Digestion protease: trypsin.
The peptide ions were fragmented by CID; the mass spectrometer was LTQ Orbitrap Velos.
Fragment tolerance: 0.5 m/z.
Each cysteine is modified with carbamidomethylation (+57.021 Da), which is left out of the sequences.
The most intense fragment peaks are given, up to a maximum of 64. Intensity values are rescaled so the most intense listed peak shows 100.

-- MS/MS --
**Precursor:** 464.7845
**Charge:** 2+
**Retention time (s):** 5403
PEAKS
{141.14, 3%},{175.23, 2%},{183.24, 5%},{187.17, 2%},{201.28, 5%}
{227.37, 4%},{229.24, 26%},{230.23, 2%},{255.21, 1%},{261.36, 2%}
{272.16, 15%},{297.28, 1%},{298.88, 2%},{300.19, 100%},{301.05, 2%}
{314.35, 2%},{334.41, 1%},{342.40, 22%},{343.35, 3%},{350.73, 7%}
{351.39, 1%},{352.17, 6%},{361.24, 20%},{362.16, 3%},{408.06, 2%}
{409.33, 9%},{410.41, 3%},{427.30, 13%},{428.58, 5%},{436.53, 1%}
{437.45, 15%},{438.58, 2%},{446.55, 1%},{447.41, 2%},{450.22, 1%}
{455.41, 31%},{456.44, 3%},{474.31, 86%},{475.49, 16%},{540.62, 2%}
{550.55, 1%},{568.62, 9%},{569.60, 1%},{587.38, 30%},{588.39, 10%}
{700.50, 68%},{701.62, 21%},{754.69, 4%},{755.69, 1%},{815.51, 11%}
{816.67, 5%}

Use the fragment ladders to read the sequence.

The uncharged mass of the precursor at m/z 464.7845 (2+) is 927.554 Da.

Reading the y ions from the C-terminus, with water plus a proton (19.018) as the start:
y1 175.23: +156.21 = R
y2 361.24: +186.01 = W
y3 474.31: +113.07 = L/I
y4 587.38: +113.07 = L/I
y5 700.50: +113.12 = L/I
y6 815.51: +115.01 = D
Remainder from the last y ion to MH+: 113.05 = L/I

We read the b series from the N-terminus, starting from a proton (1.007):
b2 229.24: +228.23 = a gap that may be D + L/I, or E + V, or M + P, or N + N (this step gives no order)
b3 342.40: +113.16 = L/I
b4 455.41: +113.01 = L/I
b5 568.62: +113.21 = L/I
b6 754.69: +186.07 = W
End of the b ladder to MH+ - H2O: 155.86 = R

We match the spectrum to IDLILWR, calculated mass 927.554 Da. The steps do not tell L from I, so the letters chosen there are not shown by the ladders.

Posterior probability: 0.99
Fragment matches:
175.23,y(1)
201.28,a(2)
229.24,b(2)
342.40,b(3)
350.73,y(5)^2
361.24,y(2)
362.16,y(2) M+1
437.45,b(4)-H2O
438.58,b(4)-H2O M+1
455.41,b(4)
474.31,y(3)
475.49,y(3) M+1
568.62,b(5)
569.60,b(5) M+1
587.38,y(4)
588.39,y(4) M+1
700.50,y(5)
701.62,y(5) M+1
754.69,b(6)
755.69,b(6) M+1
815.51,y(6)
816.67,y(6) M+1